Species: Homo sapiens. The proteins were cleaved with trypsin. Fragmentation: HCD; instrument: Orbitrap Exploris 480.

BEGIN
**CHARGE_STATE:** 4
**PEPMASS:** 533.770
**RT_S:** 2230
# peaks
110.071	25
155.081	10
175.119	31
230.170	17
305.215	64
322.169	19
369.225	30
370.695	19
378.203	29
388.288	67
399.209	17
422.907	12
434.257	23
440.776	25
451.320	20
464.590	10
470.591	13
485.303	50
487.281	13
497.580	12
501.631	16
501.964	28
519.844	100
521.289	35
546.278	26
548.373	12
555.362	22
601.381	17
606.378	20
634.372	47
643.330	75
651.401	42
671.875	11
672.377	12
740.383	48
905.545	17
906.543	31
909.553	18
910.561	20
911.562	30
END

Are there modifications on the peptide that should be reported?
Yes. Modification entry: a TMTpro tag on the N-terminus and phosphorylation on S5.

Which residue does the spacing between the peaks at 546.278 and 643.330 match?
The difference is 97.052, which corresponds to proline (P), residue mass 97.053.

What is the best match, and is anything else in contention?
[TMTpro]-RPPRS[Phospho]PGMEPPFSHR
Chance of being right: 99%

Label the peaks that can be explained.
y1	175.119
y3	399.209
y4	546.278
y5	643.330
y5++	322.169
y6	740.383
y6++	370.695
b7+++	378.203
b5-H3PO4++	440.776
immonium H	110.071
tag ion	305.215

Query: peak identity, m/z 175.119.
That peak, m/z 175.119, is y1: the last residue (R), charge 1+.

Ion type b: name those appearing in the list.
b7.